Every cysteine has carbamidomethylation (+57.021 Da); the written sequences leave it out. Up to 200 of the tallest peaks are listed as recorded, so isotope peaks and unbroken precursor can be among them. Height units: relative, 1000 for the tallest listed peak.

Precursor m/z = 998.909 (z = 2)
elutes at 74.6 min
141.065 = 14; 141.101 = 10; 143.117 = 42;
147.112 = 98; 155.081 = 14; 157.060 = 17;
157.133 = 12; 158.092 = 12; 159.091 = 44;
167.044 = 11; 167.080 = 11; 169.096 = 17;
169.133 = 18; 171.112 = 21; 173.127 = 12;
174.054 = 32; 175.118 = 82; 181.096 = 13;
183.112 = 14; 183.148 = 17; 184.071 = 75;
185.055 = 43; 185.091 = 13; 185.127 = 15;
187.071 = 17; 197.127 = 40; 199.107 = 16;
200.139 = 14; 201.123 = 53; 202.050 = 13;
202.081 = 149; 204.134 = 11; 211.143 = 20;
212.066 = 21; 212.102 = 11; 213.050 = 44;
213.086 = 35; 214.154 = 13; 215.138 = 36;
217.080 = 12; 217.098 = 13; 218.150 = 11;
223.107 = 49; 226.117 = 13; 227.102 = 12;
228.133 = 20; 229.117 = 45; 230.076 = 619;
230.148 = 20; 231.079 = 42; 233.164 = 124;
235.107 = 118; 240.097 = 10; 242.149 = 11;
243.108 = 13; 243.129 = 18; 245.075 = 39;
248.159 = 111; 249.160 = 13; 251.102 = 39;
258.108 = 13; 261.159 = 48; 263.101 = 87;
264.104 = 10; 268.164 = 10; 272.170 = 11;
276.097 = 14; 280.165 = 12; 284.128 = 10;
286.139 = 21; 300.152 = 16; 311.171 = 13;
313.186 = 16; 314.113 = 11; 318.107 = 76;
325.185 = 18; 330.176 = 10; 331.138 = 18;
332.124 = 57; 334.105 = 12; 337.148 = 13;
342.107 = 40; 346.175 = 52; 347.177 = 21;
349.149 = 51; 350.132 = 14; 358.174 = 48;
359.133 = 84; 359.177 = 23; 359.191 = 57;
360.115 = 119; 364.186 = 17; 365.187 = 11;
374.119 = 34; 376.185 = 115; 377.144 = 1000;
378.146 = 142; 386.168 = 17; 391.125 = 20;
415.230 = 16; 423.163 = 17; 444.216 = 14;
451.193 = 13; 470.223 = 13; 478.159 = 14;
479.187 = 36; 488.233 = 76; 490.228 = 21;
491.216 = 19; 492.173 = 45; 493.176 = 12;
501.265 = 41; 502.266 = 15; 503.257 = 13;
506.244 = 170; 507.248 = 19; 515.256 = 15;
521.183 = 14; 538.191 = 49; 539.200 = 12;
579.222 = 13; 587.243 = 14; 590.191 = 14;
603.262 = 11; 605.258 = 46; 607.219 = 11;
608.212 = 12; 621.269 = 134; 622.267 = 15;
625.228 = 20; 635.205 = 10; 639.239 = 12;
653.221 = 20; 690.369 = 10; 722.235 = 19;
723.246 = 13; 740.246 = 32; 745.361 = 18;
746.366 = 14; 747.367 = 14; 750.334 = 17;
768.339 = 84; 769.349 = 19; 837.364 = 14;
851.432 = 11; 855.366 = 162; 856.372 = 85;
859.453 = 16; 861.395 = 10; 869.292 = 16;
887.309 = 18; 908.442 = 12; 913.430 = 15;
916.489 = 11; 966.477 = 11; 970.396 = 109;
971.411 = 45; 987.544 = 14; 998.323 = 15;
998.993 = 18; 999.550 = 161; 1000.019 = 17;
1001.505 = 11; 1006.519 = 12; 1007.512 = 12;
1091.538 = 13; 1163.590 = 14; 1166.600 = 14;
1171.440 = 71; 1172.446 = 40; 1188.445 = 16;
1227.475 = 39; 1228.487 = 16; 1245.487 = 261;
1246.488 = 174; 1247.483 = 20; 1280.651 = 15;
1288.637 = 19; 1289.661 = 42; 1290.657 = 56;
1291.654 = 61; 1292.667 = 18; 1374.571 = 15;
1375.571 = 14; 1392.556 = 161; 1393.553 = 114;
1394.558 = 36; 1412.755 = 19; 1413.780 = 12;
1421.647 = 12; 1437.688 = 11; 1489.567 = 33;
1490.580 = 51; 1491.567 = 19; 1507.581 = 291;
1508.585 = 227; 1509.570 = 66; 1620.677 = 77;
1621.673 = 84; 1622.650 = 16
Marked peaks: 147.112: y1; 248.159: y2; 506.244: y4; 621.269: y5; 768.339: y6; 855.366: y7; 970.396: y8; 1245.487: y10; 1392.556: y11; 1507.581: y12; 1620.677: y13; 230.076: b2; 377.144: b3; 490.228: b4; 605.258: b5; 230.148: y2-H2O; 359.191: y3-H2O; 488.233: y4-H2O; 603.262: y5-H2O; 750.334: y6-H2O; 837.364: y7-H2O; 1171.440: y9-NH3; 1227.475: y10-H2O; 1489.567: y12-H2O; 212.066: b2-H2O; 213.050: b2-NH3; 359.133: b3-H2O; 360.115: b3-NH3; 587.243: b5-H2O; 202.081: a2; 349.149: a3; 201.123: int. ID-CO; 217.080: int. DE-CO; 217.098: int. SF-H2O; 229.117: int. ID; 233.164: int. FI-CO; 235.107: int. SF; 245.075: int. DE; 261.159: int. FI; 263.101: int. DF; 276.097: int. GW(diox); 332.124: int. DSF-H2O; 350.132: int. DSF; 374.119: int. DEE; 376.185: int. DFI; 391.125: int. GW(diox)D; 423.163: int. FGW(diox); 478.159: int. GW(diox)DS; 521.183: int. FDEE; 538.191: int. DFGW(diox); 159.091: W immonium; 231.079: b2+i; 249.160: y2+i; 264.104: int. DF+i; 378.146: b3+i; 507.248: y4+i; 622.267: y5+i; 769.349: y6+i; 856.372: y7+i; 1172.446: y9-NH3+i; 1228.487: y10-H2O+i; 1246.488: y10+i; 1247.483: y10+2i; 1393.553: y11+i; 1394.558: y11+2i; 1490.580: y12-H2O+i; 1508.585: y12+i; 1621.673: y13+i
Leading candidate: NDFIDFGW(diox)DSFDEETK (90%)
Formula: C89H117N19O34; Calculated mass: 1995.8010 Da; Share of listed intensity explained: 69%; Bonds covered: 12 of 15; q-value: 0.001; Neutral mass: 1995.803 Da

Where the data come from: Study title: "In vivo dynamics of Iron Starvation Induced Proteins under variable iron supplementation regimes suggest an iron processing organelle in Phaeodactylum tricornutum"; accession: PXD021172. The sample is from Phaeodactylum tricornutum. Conditions of this sample: material: cells. The protease here was trypsin. Which instrument? Q Exactive Plus.